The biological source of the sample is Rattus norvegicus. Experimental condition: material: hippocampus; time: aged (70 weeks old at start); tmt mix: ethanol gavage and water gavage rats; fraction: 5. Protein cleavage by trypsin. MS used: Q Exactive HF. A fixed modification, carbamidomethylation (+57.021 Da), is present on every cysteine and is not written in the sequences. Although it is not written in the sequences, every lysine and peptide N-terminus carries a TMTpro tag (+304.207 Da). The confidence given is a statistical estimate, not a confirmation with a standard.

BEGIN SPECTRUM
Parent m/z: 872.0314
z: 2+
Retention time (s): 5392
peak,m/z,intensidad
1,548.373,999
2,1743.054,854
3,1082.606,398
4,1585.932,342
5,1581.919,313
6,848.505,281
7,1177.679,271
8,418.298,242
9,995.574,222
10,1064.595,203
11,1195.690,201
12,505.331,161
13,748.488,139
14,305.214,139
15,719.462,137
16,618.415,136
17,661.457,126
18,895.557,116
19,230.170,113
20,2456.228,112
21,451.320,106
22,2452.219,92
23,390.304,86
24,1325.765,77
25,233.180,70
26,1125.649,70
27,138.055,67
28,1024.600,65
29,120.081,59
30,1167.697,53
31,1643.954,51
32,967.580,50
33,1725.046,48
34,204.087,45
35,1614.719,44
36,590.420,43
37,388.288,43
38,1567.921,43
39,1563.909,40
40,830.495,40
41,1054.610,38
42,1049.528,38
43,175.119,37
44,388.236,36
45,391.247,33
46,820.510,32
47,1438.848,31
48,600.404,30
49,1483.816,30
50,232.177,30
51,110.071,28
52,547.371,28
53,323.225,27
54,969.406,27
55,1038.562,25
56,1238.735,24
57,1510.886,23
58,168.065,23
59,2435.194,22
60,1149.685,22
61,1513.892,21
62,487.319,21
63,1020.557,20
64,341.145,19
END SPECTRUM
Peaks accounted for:
Imm-F: 120.081
intact tag: 305.214
a1: 390.304
b1: 418.298
y1: 451.320
b2-H2O: 487.319
b2: 505.331
y2: 548.373
a3: 590.420
b3-H2O: 600.404
b3: 618.415
y3: 661.457
b4: 719.462
y4: 748.488
a5: 820.510
b5-H2O: 830.495
b5: 848.505
y5: 895.557
a6: 967.580
b6: 995.574
y6: 1024.600
a7: 1054.610
b7-H2O: 1064.595
b7: 1082.606
y7: 1125.649
a8: 1167.697
b8-H2O: 1177.679
b8: 1195.690
y8: 1238.735
y9: 1325.765
precursor: 1743.054
Leading candidate: LSLTEFSLPK [near certain, 99%]
Mods: only the fixed ones
Bonds covered: 9 of 9
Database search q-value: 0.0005
Protein: Neurofibromin (Nf1, P97526)
Position in protein: 2132-2141
Organism: Rattus norvegicus
Precursor neutral mass: 1742.048 Da
Order taken from the database: none